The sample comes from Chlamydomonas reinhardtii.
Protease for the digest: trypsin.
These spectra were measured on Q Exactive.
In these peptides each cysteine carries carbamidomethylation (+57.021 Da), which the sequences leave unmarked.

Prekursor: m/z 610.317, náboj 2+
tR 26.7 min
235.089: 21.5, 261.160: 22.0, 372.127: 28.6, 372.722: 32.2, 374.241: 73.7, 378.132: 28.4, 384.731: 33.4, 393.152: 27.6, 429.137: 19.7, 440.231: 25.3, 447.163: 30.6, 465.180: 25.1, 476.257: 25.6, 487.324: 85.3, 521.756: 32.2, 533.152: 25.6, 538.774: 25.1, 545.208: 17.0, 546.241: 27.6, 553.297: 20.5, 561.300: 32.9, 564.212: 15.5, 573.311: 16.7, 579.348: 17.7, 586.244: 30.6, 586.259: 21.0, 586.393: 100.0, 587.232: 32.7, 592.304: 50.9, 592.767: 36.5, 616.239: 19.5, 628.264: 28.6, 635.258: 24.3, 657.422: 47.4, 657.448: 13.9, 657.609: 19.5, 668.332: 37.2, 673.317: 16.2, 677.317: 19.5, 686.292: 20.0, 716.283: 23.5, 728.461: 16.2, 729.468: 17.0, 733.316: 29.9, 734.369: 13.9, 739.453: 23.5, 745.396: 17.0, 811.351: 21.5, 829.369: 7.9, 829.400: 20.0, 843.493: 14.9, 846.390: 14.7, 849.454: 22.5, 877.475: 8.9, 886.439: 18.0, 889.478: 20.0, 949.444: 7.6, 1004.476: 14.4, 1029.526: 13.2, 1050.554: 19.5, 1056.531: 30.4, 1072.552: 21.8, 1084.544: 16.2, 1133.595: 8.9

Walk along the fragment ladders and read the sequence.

For the precursor at m/z 610.317 in charge state 2+, the neutral mass is 1218.619 Da.

From the C-terminus, the y series, with water plus one proton (19.018) as its origin:
y2 261.160: +242.142 = maybe E + L/I, or K + N; order not shown
y3 374.241: +113.081 = L/I
y4 487.324: +113.083 = L/I
y5 586.393: +99.069 = V
y6 657.422: +71.029 = A
y7 728.461: +71.039 = A
y(n) 1072.552: +344.091 = a stretch of undetermined residues
What remains between the final y ion and the whole peptide (MH+)? 147.07 = F

b ladder, read from the N-terminal end, beginning with a proton (1.007):
b(n) 378.132: +377.125 = a stretch of undetermined residues
b(n) 733.316: +355.184 = a stretch of undetermined residues
b(n) 846.390: +113.074 = L/I
MH+ less water exceeds the last b ion by 355.23, corresponding to a stretch of undetermined residues

Joining the ladders at b 378.132 and y 1072.552: 230.05 = perhaps D + D
Joining the ladders at b 378.132 and y 728.461: 114.04 = N

The steps fix F<gap 230.05>NAAVLL<gap 242.142>, where a mass stands for residues that they leave open. I and L are not distinguished.

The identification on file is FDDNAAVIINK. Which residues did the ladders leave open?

DD accounts for the 230.05 gap (calc. 230.054).
NK accounts for the 242.142 gap (calc. 242.138).
The whole peptide comes to 1218.624 Da, against 1218.619 measured.

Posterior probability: 99%
Fragment ions:
261.160: y2
374.241: y3
487.324: y4
586.393: y5
657.422: y6
728.461: y7
1072.552: y10
378.132: b3
733.316: b7
846.390: b8
545.208: b5-H2O
616.239: b6-H2O
716.283: b7-NH3
829.369: b8-NH3